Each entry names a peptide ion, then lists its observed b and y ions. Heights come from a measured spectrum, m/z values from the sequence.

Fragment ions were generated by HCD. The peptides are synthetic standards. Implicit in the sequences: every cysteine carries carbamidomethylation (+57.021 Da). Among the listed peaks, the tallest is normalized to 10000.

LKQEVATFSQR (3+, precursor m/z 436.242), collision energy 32
175.119: 2000 y1
195.608: 100 y3^2
242.186: 700 b2
250.147: 200 b4^2
269.143: 600 y4^2
299.682: 300 b5^2
303.178: 1300 y2
319.666: 100 y5^2
370.245: 700 b3
390.210: 10000 y3
499.287: 1200 b4
537.278: 7798 y4
597.317: 100 y10^2
598.356: 800 b5
638.326: 6401 y5
669.393: 600 b6
709.363: 2700 y6
770.441: 300 b7
808.431: 200 y7

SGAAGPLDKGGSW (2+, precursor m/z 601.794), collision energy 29
145.061: 1500 b2
205.097: 1700 y1
216.098: 7900 b3
287.135: 1801 b4
344.156: 1600 b5
430.219: 3701 y8^2
458.730: 1400 y9^2
494.248: 800 y10^2
534.267: 700 y5
649.294: 1600 y6
762.378: 1100 y7
854.437: 900 b10
859.431: 8701 y8
916.452: 10000 y9
987.489: 3501 y10
998.490: 2000 b12

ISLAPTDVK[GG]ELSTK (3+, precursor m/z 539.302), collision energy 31
147.113: 400 y1
201.123: 2200 b2
248.160: 300 y2
314.207: 200 b3
335.193: 600 y3
385.245: 200 b4
410.232: 200 y6^2
448.277: 400 y4
459.766: 300 y7^2
517.280: 200 y8^2
567.804: 200 y9^2
577.319: 700 y5
616.330: 10000 y10^2
651.849: 3000 y11^2
698.372: 100 b7
708.391: 500 y12^2
751.907: 1100 y13^2
819.457: 900 y6
918.525: 300 y7
1033.552: 600 y8
1134.600: 600 y9
1231.653: 1300 y10
1302.690: 200 y11

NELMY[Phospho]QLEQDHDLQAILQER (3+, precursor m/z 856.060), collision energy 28
175.119: 600 y1
244.093: 6499 b2
357.177: 6099 b3
432.220: 700 y3
545.304: 1899 y4
658.388: 1400 y5
729.425: 1600 y6
733.373: 500 y12^2
797.895: 2600 y13^2
854.437: 3301 y14^2
857.484: 1801 y7
918.466: 2500 y15^2
970.568: 800 y8
1039.981: 9600 y16^2
1105.501: 10000 y17^2
1162.043: 6699 y18^2
1337.681: 1400 y11
1465.739: 500 y12

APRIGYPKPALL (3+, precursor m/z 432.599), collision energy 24
132.102: 6401 y1
169.097: 1100 b2
245.186: 600 y2
248.156: 100 b5^2
319.715: 2300 y6^2
325.198: 500 b3
329.687: 700 b6^2
378.214: 200 b7^2
413.276: 1200 y4
438.282: 1000 b4
442.261: 300 b8^2
490.787: 400 b9^2
495.304: 1899 b5
526.306: 5498 b10^2
541.371: 300 y5
564.350: 200 y10^2
582.848: 10000 b11^2
612.877: 1200 y11^2
638.424: 3000 y6
658.367: 4700 b6
755.420: 200 b7
883.515: 600 b8

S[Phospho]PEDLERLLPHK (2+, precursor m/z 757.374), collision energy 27
147.113: 800 y1
284.172: 600 y2
381.224: 6602 y3
494.309: 500 y4
503.314: 700 y8^2
560.827: 900 y9^2
625.349: 2300 y10^2
673.875: 10000 y11^2
684.321: 1400 b11^2
763.494: 600 y6
1005.620: 800 y8
1020.440: 400 b8
1120.647: 600 y9
1133.524: 4199 b9
1367.635: 500 b11

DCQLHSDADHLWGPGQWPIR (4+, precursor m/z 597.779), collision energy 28
175.119: 1136 y1
193.132: 1136 y3^2
276.065: 682 b2
286.171: 454 y4^2
288.203: 682 y2
385.256: 10000 y3
404.123: 454 b3
427.238: 454 y7^2
563.907: 454 b15^3
571.335: 4773 y4
590.228: 1364 b10^2
646.770: 682 b11^2
654.266: 454 b5
731.373: 1136 y12^2
739.810: 909 b12^2
756.415: 682 y6
768.320: 4319 b13^2
824.405: 682 y14^2
845.357: 1591 b15^2
909.387: 3408 b16^2
1042.389: 454 b9
1292.532: 454 b11